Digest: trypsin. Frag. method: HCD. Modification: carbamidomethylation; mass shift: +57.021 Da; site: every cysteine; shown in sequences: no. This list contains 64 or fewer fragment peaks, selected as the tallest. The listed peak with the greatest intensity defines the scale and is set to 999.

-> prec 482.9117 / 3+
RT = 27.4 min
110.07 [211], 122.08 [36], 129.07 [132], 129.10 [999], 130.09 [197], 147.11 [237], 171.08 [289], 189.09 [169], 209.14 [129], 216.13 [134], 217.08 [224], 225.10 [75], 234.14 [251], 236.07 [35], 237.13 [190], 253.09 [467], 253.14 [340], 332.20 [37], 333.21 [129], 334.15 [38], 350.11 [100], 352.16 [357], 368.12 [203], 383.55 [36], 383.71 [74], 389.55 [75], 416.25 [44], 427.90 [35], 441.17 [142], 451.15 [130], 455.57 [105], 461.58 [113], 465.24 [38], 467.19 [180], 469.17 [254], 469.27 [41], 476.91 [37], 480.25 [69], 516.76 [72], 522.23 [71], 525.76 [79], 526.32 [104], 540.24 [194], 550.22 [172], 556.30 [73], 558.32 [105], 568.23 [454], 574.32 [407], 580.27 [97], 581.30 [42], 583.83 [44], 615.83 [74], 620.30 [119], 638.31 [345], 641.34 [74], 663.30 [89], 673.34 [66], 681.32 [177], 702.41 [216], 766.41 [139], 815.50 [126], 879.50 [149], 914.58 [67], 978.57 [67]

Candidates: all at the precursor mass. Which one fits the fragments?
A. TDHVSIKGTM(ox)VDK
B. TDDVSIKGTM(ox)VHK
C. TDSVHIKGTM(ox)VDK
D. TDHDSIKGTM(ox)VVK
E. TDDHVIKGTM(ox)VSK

Answer E: TDDHVIKGTM(ox)VSK. Count of matched b and y ions: 5 for A, 5 for B, 5 for C, 6 for D and 17 for E.

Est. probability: 0.99
Peak labels: 110.07 -> Imm-H, 129.10 -> y1-H2O, 130.09 -> y1-NH3, 147.11 -> y1, 189.09 -> a2, 209.14 -> int HV-CO, 216.13 -> y2-H2O, 217.08 -> b2, 225.10 -> int DH-CO, 234.14 -> y2, 237.13 -> int HV, 253.09 -> int DH, 333.21 -> y3, 352.16 -> int DHV, 368.12 -> int DDH, 383.71 -> y7^2, 416.25 -> y4-CH4SO, 441.17 -> a4, 451.15 -> b4-H2O, 461.58 -> precursor-CH4SO^3, 465.24 -> int DHVI, 467.19 -> int DDHV, 469.17 -> b4, 476.91 -> precursor-H2O^3, 480.25 -> y4, 526.32 -> y10-CH4SO^2, 540.24 -> a5, 550.22 -> b5-H2O, 558.32 -> y10^2, 568.23 -> b5, 574.32 -> y6-CH4SO, 581.30 -> y5, 583.83 -> y11-CH4SO^2, 615.83 -> y11^2, 620.30 -> y6-H2O, 638.31 -> y6, 641.34 -> y12-CH4SO^2, 663.30 -> b6-H2O, 673.34 -> y12^2, 681.32 -> b6, 702.41 -> y7-CH4SO, 766.41 -> y7, 815.50 -> y8-CH4SO, 879.50 -> y8, 978.57 -> y9